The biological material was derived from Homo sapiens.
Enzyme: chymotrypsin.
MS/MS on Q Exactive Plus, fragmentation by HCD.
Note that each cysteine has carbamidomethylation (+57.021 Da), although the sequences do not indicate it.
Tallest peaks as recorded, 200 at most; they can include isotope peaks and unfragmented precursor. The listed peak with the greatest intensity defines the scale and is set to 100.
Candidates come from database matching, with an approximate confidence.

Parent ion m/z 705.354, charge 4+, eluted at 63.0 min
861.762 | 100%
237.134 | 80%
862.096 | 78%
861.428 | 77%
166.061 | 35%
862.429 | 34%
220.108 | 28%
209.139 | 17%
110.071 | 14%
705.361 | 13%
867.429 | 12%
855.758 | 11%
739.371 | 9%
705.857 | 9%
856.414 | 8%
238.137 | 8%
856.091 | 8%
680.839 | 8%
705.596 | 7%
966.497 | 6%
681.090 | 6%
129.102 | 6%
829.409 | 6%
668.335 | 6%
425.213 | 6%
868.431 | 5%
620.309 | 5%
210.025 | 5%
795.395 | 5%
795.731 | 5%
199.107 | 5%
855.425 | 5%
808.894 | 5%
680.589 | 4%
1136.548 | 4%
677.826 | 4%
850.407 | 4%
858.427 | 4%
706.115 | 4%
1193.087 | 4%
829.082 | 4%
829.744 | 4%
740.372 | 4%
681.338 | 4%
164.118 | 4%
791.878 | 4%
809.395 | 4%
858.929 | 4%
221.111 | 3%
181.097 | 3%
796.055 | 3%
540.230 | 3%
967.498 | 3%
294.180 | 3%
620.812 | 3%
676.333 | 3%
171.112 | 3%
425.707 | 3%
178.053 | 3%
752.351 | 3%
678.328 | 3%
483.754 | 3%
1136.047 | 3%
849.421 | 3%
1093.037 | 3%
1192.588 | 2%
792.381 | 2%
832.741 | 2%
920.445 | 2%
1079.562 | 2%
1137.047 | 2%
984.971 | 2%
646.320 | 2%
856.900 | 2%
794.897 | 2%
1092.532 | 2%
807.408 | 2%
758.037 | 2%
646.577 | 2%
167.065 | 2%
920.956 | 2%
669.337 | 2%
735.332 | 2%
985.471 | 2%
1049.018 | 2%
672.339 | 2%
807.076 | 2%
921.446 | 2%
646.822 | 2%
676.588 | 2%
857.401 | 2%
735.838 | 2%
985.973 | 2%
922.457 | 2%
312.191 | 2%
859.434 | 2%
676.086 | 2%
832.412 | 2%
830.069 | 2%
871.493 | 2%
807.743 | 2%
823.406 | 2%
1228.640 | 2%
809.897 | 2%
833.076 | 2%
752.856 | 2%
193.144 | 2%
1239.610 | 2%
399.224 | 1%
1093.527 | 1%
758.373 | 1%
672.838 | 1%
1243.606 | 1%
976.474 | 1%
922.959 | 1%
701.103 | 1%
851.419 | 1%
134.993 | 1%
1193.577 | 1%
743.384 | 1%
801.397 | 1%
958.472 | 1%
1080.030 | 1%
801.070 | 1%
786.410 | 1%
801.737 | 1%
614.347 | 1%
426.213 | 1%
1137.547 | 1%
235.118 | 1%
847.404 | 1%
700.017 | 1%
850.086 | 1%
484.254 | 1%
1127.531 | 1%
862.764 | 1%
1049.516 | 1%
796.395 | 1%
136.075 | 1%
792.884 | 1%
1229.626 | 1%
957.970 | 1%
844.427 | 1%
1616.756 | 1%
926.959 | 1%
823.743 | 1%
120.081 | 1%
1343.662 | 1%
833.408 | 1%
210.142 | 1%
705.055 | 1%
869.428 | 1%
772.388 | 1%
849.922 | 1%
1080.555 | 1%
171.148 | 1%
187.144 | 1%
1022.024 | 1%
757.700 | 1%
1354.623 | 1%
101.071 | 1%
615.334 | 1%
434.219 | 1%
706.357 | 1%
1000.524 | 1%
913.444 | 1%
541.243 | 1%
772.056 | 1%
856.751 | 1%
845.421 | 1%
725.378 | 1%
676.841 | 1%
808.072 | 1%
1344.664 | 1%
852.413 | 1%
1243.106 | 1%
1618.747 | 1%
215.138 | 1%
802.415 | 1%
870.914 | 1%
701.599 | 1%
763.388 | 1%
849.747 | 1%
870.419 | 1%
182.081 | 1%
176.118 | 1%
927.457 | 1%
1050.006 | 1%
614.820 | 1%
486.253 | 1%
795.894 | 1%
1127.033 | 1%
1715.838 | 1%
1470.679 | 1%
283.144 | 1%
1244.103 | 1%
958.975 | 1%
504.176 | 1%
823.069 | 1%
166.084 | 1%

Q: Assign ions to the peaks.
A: 861.762 (y22^3 M+1), 237.134 (b2), 862.096 (y22^3 M+2), 861.428 (y22^3), 862.429 (y22^3 M+3), 209.139 (a2), 110.071 (H immonium), 867.429 (y7), 739.371 (y6), 238.137 (b2 M+1), 680.839 (y23^4 M+1), 966.497 (y8), 681.090 (y23^4 M+2), 829.409 (y21^3 M+1), 668.335 (y5), 425.213 (y3), 868.431 (y7 M+1), 620.309 (y10^2), 795.395 (y20^3), 795.731 (y20^3 M+1), 199.107 (internal-PT), 680.589 (y23^4), 1136.548 (y19^2 M+1), 677.826 (y11^2), 850.407 (y7-17), 1193.087 (y20^2 M+1), 829.082 (y21^3), 829.744 (y21^3 M+2), 740.372 (y6 M+1), 681.338 (y23^4 M+3), 791.878 (y13^2), 181.097 (internal-PT-18), 967.498 (y8 M+1), 294.180 (internal-PTL-18), 620.812 (y10^2 M+1), 171.112 (internal-PT-28), 425.707 (y7-17^2), 678.328 (y11^2 M+1), 483.754 (y8^2), 1136.047 (y19^2), 849.421 (y7-18), 1093.037 (y18^2 M+1), 1192.588 (y20^2), 792.381 (y13^2 M+1), 920.445 (y15^2), 1137.047 (y19^2 M+2), 984.971 (y16^2), 646.320 (y22^4), 1092.532 (y18^2), 758.037 (y19^3 M+1), 669.337 (y5 M+1), 735.332 (y12^2), 985.471 (y16^2 M+1), 1049.018 (y17^2), 735.838 (y12^2 M+1), 985.973 (y16^2 M+2), 312.191 (internal-PTL), 1239.610 (y10), 399.224 (internal-PTLS), 758.373 (y19^3 M+2), 1243.606 (y21^2 M+1), 701.103 (prec-17^4), 614.347 (internal-PTLSSK), 426.213 (y3 M+1), 1137.547 (y19^2 M+3), 235.118 (internal-HP), 484.254 (y8^2 M+1), 1127.531 (y19-18^2 M+1), 1049.516 (y17^2 M+1), 136.075 (Y immonium), 792.884 (y13^2 M+2), 926.959 (b16^2), 210.142 (a2 M+1), 869.428 (y7 M+2), 187.144 (internal-TL-28), 757.700 (y19^3), 101.071 (Q immonium), 434.219 (y7^2), 1243.106 (y21^2), 215.138 (internal-TL), 870.914 (b15^2 M+1), 870.419 (b15^2), 182.081 (y1), 927.457 (b16^2 M+1), 486.253 (internal-KEID), 1127.033 (y19-18^2), 1244.103 (y21^2 M+2), 504.176 (internal-IDDC)

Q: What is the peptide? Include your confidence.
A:
- VHPTLSSKEKEIDDCLVQAKDRSY | very high